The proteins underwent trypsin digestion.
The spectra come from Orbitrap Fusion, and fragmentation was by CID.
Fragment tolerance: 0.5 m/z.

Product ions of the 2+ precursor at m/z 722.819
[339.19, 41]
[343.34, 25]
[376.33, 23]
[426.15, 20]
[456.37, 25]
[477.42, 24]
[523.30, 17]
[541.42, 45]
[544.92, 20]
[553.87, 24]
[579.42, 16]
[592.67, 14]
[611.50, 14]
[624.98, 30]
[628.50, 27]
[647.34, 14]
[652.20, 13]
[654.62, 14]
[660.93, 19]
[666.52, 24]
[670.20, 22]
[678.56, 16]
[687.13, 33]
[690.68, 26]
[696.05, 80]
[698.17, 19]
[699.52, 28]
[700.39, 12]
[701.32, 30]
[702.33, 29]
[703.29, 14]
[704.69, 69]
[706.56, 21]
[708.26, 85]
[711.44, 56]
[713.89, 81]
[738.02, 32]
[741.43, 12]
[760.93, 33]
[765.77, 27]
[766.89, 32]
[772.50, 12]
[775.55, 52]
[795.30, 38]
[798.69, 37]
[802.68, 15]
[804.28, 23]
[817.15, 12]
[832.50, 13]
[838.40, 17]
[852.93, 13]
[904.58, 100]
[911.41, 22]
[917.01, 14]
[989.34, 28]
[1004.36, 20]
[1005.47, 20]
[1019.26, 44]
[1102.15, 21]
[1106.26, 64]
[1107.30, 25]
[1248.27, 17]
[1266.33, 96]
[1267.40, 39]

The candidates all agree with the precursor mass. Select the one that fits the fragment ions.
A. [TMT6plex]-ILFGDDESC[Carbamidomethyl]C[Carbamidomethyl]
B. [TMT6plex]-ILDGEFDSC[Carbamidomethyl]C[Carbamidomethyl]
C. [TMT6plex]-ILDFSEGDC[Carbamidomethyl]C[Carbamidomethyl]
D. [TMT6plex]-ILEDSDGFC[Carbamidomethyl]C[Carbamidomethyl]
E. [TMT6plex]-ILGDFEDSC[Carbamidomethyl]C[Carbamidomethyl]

Answer: E

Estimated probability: 99%
Annotated peaks:
904.58 → b6
713.89 → precursor-H2O++
775.55 → b5
541.42 → y4
339.19 → y2
989.34 → y8
628.50 → b4
456.37 → b2
343.34 → b1
670.20 → y5
426.15 → y3
652.20 → y5-H2O
817.15 → y6